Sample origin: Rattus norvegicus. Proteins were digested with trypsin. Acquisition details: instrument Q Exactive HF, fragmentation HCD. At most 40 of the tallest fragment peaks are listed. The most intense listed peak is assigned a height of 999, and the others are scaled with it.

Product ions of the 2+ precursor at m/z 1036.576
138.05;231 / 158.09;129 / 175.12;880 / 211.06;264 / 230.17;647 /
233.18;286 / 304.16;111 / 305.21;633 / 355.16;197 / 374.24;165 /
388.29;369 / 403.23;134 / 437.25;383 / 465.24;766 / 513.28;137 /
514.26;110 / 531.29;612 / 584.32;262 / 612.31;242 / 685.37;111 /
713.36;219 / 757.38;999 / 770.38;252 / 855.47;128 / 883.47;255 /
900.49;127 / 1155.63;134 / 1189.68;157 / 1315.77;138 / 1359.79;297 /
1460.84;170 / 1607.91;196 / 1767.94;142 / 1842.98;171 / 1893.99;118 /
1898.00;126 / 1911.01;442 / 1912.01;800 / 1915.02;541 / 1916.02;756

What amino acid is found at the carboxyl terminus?
R, arginine.

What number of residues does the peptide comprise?
12 residues in total.

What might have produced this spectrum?
1. (tmtpro)-C(cam)FTGLK(tmtpro)PEQVER | near certain

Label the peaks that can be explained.
y1-NH3+ (158.09), y1+ (175.12), y2+ (304.16), cleaved tag (305.21), PEQ internal (355.16), y3+ (403.23), a1+ (437.25), b1+ (465.24), y4-H2O+ (513.28), y4-NH3+ (514.26), y4+ (531.29), a2+ (584.32), b2+ (612.31), a3+ (685.37), b3+ (713.36), y6+ (757.38), b4+ (770.38), a5+ (855.47), b5+ (883.47), y7+ (1189.68), b6+ (1315.77), y9+ (1359.79), y10+ (1460.84), y11+ (1607.91)